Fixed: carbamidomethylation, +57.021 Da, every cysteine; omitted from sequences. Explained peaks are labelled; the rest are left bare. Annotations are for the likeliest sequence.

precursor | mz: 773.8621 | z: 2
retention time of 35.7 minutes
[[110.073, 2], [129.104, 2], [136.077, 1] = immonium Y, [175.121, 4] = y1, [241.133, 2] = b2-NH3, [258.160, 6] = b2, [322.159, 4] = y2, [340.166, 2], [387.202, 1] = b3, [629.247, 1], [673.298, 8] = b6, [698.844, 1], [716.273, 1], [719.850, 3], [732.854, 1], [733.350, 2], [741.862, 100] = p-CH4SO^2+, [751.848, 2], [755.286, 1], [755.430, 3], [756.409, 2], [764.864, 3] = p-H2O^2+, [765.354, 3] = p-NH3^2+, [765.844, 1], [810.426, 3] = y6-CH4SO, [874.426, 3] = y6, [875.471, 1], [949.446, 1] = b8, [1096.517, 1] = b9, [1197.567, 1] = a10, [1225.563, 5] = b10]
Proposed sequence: TREGNDLYFEM[+15.9949]R - confident
Mods: oxidation on M11
Elemental formula: C65H99N19O23S
Precursor mass error: +13.9 ppm
Backbone bonds with an ion: 7 of 11
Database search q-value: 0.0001
From protein: ATP synthase subunit beta (atpD, A0AAW8R8P2)
Position in protein: 196-207
Protein's organism: Carnobacterium divergens
Precursor neutral mass: 1545.710 Da
Order not fixed by the main ion series: T1-R2, G4-D6, L7-Y8

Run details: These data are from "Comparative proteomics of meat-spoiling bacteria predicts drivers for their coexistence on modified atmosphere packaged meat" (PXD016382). Conditions of this sample: material: bacterial cells; medium: meat simulation medium; time: exponential growth phase. The digesting enzyme was trypsin. MS2 spectra: HCD, acquired on Q Exactive HF-X.